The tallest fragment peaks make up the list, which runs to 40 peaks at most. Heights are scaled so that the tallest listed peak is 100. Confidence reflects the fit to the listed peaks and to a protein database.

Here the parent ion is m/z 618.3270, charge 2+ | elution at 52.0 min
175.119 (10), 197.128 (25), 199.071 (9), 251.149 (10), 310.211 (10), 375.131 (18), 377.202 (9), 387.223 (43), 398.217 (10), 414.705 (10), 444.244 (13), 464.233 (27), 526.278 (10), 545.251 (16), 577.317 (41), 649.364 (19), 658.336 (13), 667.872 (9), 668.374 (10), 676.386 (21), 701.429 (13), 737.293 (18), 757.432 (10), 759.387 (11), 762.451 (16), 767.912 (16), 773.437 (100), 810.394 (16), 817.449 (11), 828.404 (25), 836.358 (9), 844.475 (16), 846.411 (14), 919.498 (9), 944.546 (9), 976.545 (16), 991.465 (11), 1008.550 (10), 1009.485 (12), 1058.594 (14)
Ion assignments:
b3 375.13
y7 649.36
y8 762.45
y10 976.55
Best candidate: VC(+57.02)DVLGVGAAFK (confidence 0.90)
Molecular formula: C55H90N14O16S
Precursor error: +1.2 ppm
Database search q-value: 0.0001
Observed mass: 1234.639 Da
Residues the ladder does not order: V1-C2, G6-K12

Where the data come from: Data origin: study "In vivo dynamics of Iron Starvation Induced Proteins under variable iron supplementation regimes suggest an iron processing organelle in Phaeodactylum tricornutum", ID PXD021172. The biological material was derived from Phaeodactylum tricornutum. The protease here was trypsin. Spectrometer: Q Exactive Plus.